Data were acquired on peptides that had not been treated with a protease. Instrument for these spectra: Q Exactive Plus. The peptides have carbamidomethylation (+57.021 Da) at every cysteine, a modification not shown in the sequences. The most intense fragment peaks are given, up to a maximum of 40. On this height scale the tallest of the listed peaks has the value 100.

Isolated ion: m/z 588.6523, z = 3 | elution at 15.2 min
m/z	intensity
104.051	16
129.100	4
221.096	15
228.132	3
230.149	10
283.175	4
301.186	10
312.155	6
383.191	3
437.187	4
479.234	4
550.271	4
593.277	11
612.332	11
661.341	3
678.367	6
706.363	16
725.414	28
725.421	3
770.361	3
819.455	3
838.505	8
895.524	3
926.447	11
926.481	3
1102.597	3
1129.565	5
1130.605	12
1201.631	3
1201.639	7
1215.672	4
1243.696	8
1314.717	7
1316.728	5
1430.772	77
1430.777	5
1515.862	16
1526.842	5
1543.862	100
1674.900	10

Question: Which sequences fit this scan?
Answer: TKAPVDLLGVAHNNLMA
Conf.: firm

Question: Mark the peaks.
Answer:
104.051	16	immonium M
129.100	4	?
221.096	15	y2+
228.132	3	?
230.149	10	b2+
283.175	4	b3-H2O+
301.186	10	b3+
312.155	6	PVD internal
383.191	3	APVD internal
437.187	4	AHNN internal
479.234	4	HNNL internal
550.271	4	?
593.277	11	?
612.332	11	b6+
661.341	3	?
678.367	6	?
706.363	16	?
725.414	28	?
725.421	3	b7+
770.361	3	y7+
819.455	3	?
838.505	8	b8+
895.524	3	b9+
926.447	11	y9+
926.481	3	?
1102.597	3	?
1129.565	5	?
1130.605	12	?
1201.631	3	?
1201.639	7	?
1215.672	4	?
1243.696	8	?
1314.717	7	?
1316.728	5	b13+
1430.772	77	?
1430.777	5	b14+
1515.862	16	a15+
1526.842	5	b15-NH3+
1543.862	100	b15+
1674.900	10	b16+

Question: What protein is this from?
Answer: Complement C4-A (C4A, P0C0L4), residues 1203 to 1219.

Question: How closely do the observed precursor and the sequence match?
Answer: The deviation from the calculated m/z of 588.6539 is -2.8 ppm.